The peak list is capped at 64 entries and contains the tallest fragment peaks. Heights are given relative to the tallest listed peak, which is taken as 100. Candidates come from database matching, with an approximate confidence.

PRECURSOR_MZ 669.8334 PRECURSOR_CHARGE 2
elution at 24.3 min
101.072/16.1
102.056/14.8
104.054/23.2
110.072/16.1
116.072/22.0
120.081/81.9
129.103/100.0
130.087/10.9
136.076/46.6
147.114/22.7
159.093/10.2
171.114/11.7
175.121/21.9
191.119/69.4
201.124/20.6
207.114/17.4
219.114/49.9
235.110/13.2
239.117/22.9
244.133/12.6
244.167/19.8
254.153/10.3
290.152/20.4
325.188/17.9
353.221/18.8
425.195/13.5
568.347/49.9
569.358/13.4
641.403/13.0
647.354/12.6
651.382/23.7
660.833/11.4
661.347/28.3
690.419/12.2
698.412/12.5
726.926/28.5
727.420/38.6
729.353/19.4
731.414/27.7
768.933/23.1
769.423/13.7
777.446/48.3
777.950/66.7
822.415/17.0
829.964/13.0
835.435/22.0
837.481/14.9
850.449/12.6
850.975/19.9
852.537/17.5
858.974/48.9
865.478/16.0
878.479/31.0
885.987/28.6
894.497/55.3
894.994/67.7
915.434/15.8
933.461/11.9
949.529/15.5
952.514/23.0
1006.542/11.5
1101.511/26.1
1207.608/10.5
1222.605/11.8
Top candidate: MGGSGAFYPLNPK
Confidence in the match: 99%
Modified residues: none
Elemental formula: C61H91N15O17S
Theoretical neutral mass: 1337.6438 Da
Error: +6.3 ppm
Matched intensity: 29%
Bonds covered: 8 of 12
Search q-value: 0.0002
Taxon: Acididesulfobacillus acetoxydans
Neutral mass: 1337.652 Da
Order not fixed by the main ion series: G2-S4, P9-N11
Fragment annotation: 147.114 [y1], 244.167 [y2], 568.347 [y5], 731.414 [y6], 878.479 [y7], 949.529 [y8], 1006.542 [y9], 1207.608 [y12], 129.103 [y1-H2O], 130.087 [y1-NH3], 660.833 [precursor-H2O++], 325.188 [int. PLN], 104.054 [M immonium], 120.081 [F immonium], 136.076 [Y immonium]

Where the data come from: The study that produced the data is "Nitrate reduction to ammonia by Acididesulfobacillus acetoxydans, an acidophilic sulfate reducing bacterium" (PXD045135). The sample material stems from Acididesulfobacillus acetoxydans. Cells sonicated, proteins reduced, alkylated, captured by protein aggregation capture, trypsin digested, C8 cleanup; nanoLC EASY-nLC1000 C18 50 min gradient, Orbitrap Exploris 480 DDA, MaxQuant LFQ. Recorded for this sample: strain: DSM 29876; material: cells; medium: anoxic basal medium with glycerol and yeast extract; time: mid-exponential phase; treatment: nitrate as electron acceptor (20 mM nitrate). Protein cleavage by trypsin. Instrument: Orbitrap Exploris 480; fragmentation: HCD.